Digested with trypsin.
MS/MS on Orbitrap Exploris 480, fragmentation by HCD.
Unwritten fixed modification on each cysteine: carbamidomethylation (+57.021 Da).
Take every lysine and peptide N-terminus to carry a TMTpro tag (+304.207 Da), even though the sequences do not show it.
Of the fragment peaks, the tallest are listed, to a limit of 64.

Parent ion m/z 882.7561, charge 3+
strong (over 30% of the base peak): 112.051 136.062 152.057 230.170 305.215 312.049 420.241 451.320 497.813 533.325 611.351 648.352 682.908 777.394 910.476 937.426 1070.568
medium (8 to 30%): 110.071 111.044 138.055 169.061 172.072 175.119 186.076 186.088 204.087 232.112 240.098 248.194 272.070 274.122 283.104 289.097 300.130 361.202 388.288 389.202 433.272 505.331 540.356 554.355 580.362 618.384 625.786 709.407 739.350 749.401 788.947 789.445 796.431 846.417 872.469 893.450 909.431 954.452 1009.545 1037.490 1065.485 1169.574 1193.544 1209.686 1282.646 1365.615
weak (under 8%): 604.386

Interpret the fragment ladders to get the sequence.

The neutral mass of the precursor (m/z 882.7561, 3+) is 2645.246 Da.

y series, read from the C-terminus, starting from water plus a proton (19.018):
y1 451.320: +432.302 = K(+304.21)
y2 611.351: +160.031 = C(+57.02)
y4 796.431: +185.080 = a gap that could be A + N, or G + Q
y5 910.476: +114.045 = N
y6 1009.545: +99.069 = V
y7 1169.574: +160.029 = C(+57.02)
y8 1282.646: +113.072 = L/I
From the final y ion to the full peptide (MH+): 1363.61 = a gap, left open

b ladder, starting at 1.007 for a proton, read from the N-terminus:
b1 420.241: +419.234 = D with the terminal +304.21
b2 533.325: +113.084 = L/I
b3 648.352: +115.027 = D
b4 777.394: +129.042 = E
b5 937.426: +160.032 = C(+57.02)
b6 1065.485: +128.059 = Q
b7 1193.544: +128.059 = Q

Given the precursor mass, the b ion at 1193.544 and the y ion at 1282.646 break bonds that are 171.07 apart: a gap that could be G + N

Partial sequence: DLDECQQ[gap 171.07]LCVN[gap 185.080]CK. Leu and Ile weigh the same, so both are written L.

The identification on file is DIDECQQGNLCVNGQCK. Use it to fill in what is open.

171.07 = GN (calculated 171.064)
185.080 = GQ (calculated 185.080)
The whole peptide comes to 2645.249 Da, against 2645.246 measured.

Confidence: 0.99
Ion assignments:
y1 451.320
y2 611.351
y4 796.431
y5 910.476
y6 1009.545
y7 1169.574
y8 1282.646
b1 420.241
b2 533.325
b3 648.352
b4 777.394
b5 937.426
b6 1065.485
b7 1193.544
y5-17 893.450
a2 505.331
a4 749.401
a5 909.431
a6 1037.490
QGN internal 300.130
whole tag 305.215